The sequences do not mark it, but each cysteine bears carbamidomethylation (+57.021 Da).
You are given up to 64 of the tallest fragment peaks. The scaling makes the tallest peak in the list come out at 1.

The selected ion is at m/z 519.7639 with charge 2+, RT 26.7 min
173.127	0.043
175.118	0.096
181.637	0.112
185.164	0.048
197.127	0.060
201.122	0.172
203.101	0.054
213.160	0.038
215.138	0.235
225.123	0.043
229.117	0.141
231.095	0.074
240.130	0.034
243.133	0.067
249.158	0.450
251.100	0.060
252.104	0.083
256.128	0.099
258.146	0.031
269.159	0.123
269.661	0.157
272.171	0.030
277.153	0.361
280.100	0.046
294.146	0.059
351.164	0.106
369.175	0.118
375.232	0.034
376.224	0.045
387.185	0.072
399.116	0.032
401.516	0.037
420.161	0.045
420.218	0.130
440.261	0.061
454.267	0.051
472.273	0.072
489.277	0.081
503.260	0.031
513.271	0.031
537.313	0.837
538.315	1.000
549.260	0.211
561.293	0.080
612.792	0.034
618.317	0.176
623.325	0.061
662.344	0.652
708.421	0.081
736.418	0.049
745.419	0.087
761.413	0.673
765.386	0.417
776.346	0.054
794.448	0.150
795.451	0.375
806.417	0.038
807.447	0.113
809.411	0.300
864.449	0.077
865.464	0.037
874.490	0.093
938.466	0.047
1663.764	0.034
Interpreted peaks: [(175.118, "y1 +R"), (375.232, "y3 +IS"), (489.277, "y4 +N"), (618.317, "y5 +E"), (765.386, "y6 +F"), (864.449, "y7 +V"), (256.128, "b3-H2O")]
Match: SSVFENISR (0.90)
Elemental formula: C44H71N13O16; Theoretical neutral mass: 1037.5142 Da; Backbone bonds with an ion: 6 of 8; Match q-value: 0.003; Species: Saccharomyces cerevisiae; Precursor neutral mass: 1037.513 Da

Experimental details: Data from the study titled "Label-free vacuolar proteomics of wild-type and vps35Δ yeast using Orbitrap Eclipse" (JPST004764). Organism: Saccharomyces cerevisiae. Sample details: strain: BY4741; material: isolated vacuoles; genotype: wild type; time: stationary phase. The protease here was trypsin. Instrument: Orbitrap Eclipse (fragmentation by HCD).